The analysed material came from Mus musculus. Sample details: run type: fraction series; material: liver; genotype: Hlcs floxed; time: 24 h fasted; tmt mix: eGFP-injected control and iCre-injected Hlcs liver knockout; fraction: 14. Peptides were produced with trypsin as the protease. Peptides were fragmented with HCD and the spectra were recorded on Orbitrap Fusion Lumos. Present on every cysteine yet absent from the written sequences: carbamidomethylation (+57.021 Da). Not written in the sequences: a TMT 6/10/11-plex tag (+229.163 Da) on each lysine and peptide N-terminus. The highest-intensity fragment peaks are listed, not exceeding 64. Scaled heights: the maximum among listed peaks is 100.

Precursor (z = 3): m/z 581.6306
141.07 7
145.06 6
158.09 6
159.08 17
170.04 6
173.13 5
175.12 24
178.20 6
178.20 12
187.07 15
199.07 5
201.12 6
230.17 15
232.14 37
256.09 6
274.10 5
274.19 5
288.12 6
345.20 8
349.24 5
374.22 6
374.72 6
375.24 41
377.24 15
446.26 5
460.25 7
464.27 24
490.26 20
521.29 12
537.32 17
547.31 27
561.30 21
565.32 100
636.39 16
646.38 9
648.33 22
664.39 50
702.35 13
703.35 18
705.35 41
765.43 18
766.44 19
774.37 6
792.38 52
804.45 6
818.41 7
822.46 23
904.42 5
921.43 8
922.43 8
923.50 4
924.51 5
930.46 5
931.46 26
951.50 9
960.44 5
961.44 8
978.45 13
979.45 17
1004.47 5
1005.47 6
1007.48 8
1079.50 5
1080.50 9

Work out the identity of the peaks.
ion	m/z
y1 +R	175.12
y2 +V	274.19
y3 +T	375.24
y4 +D	490.26
y5 +A	561.30
y6 +S	648.33
y7 +G	705.35
y8 +S	792.38
y9 +E	921.43
y10 +G	978.45
y11 +T	1079.50
b1 +F	377.24
b2 +S	464.27
b3 +T	565.32
b4 +V	664.39
b5 +T	765.43
b6 +G	822.46
b7 +E	951.50
y1-NH3	158.09
y8-H2O	774.37
y10-H2O	960.44
b2-H2O	446.26
b3-H2O	547.31
b4-H2O	646.38
b6-H2O	804.45
a1	349.24
a3	537.32
a4	636.39
a7	923.50
internal-TG-H2O	141.07
internal-SG	145.06
internal-TG	159.08
internal-TV-CO	173.13
internal-GE	187.07
internal-TV	201.12
internal-GES-H2O	256.09
internal-GES	274.10
internal-TGE	288.12
cleaved tag	230.17
y9 iso1	922.43
a7 iso1	924.51

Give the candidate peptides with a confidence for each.
FSTVTGESGSADTVR
Confidence: confident, 99%

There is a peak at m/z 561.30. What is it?
m/z 561.30 is assigned as y5, that is, the last 5 residues (ADTVR), charge 1+.

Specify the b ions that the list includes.
b1, b2, b3, b4, b5, b6 and b7.

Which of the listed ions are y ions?
y1, y2, y3, y4, y5, y6, y7, y8, y9, y10 and y11.